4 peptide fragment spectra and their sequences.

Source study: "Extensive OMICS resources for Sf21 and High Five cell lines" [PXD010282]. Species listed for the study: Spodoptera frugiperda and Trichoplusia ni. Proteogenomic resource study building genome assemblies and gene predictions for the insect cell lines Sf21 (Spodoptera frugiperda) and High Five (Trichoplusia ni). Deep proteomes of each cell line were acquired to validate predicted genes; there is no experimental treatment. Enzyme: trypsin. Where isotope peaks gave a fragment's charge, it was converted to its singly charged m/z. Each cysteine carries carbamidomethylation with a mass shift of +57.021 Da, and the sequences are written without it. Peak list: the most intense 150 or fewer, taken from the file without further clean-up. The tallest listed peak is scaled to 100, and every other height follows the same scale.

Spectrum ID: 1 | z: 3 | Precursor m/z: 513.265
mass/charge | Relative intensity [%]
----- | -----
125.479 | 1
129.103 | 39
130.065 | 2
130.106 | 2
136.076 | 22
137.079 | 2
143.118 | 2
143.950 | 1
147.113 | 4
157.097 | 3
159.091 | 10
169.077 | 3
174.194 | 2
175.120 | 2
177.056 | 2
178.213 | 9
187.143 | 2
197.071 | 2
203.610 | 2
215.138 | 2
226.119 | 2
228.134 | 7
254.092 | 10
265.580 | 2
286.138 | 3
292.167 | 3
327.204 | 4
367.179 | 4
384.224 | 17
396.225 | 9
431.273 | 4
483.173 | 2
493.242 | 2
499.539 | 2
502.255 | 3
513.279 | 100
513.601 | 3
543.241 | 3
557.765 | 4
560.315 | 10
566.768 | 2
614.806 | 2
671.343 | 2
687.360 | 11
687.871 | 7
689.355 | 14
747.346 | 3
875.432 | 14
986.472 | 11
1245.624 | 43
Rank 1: YKLEQWEEQRK selected as M+1, 0.99
Calculated monoisotopic mass: 1535.7732 Da | Matched intensity: 49% | Cleavages seen: 9 of 10 | Precursor neutral mass: 1536.773 Da (M+1 peak)
Fragment assignments:
- 129.10: y1-H2O
- 130.11: y1-H2O M+1
- 136.08: immonium Y
- 137.08: immonium Y M+1
- 147.11: y1
- 159.09: immonium W
- 292.17: b2
- 431.27: y3
- 493.24: y7-H2O^2
- 502.26: y7^2
- 557.77: y8-H2O^2
- 560.32: y4
- 566.77: y8^2
- 614.81: y9-NH3^2
- 671.34: y5-H2O
- 687.36: y10^2
- 689.36: y5
- 875.43: y6
- 986.47: y7-NH3
- 1245.62: y9

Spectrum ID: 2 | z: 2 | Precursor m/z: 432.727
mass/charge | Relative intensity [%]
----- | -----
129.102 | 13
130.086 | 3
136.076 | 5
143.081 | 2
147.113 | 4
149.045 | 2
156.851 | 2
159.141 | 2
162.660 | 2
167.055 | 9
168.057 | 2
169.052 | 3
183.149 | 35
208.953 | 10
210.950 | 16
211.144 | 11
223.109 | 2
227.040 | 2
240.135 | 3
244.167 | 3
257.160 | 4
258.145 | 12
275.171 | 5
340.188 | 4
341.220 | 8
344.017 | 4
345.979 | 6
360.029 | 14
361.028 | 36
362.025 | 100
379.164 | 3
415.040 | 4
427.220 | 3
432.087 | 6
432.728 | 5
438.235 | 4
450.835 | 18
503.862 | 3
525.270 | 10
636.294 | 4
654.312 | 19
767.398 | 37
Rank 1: PLESYQK, 0.99
Calculated monoisotopic mass: 863.4389 Da | Matched intensity: 41% | Cleavages seen: 6 of 6 | Protein: Uncharacterized protein LOC113502713 (LOC113502713, A0A7E5WJ53) | Species: Trichoplusia ni | Precursor neutral mass: 863.439 Da
Fragment assignments:
- 129.10: y1-H2O
- 130.09: y1-NH3
- 136.08: immonium Y
- 147.11: y1
- 183.15: a2
- 211.14: b2
- 257.16: y2-H2O
- 258.15: y2-NH3
- 275.17: y2
- 340.19: b3
- 379.16: int SYQ
- 427.22: b4
- 432.73: prec^2
- 438.24: y3
- 525.27: y4
- 636.29: y5-H2O
- 654.31: y5
- 767.40: y6

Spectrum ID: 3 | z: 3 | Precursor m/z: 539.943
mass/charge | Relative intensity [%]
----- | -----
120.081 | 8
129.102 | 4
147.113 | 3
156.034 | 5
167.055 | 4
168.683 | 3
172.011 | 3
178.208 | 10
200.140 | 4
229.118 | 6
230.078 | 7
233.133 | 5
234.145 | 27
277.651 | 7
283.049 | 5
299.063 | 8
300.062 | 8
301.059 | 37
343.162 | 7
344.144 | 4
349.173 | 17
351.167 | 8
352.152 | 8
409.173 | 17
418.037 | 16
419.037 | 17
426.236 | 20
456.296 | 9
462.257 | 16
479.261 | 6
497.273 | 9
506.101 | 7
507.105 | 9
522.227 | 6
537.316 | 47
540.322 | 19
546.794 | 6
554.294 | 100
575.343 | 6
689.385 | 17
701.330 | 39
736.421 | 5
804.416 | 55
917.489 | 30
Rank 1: NDINDLKNDIVESK selected as M+1, 0.98
Calculated monoisotopic mass: 1615.8053 Da | Matched intensity: 19% | Cleavages seen: 7 of 13 | Precursor neutral mass: 1616.807 Da (M+1 peak)
Fragment assignments:
- 129.10: y1-H2O
- 147.11: y1
- 230.08: b2
- 234.15: y2
- 343.16: b3
- 462.26: y4
- 575.34: y5
- 804.42: y7

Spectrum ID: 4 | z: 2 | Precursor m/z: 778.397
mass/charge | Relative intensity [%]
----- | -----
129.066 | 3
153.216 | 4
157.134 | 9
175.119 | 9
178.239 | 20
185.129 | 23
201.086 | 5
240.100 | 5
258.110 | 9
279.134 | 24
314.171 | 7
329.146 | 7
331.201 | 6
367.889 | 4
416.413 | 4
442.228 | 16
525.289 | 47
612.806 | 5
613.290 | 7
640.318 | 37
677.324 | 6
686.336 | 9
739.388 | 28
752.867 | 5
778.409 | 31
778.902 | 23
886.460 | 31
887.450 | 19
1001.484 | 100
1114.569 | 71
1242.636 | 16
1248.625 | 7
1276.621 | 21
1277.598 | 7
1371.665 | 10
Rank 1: IAEQLDFVN[Deamidated]HNVR, 0.98
Calculated monoisotopic mass: 1554.7791 Da | Matched intensity: 71% | Cleavages seen: 9 of 12 | Precursor neutral mass: 1554.779 Da
Fragment assignments:
- 157.13: a2
- 175.12: y1
- 185.13: b2
- 201.09: int AE
- 240.10: int EQ-H2O
- 258.11: int EQ
- 314.17: b3
- 329.15: int AEQ
- 442.23: b4
- 525.29: y4
- 612.81: y10-H2O^2
- 640.32: y5
- 677.32: y11-H2O^2
- 686.34: y11^2
- 739.39: y6
- 886.46: y7
- 1001.48: y8
- 1114.57: y9
- 1242.64: y10
- 1371.67: y11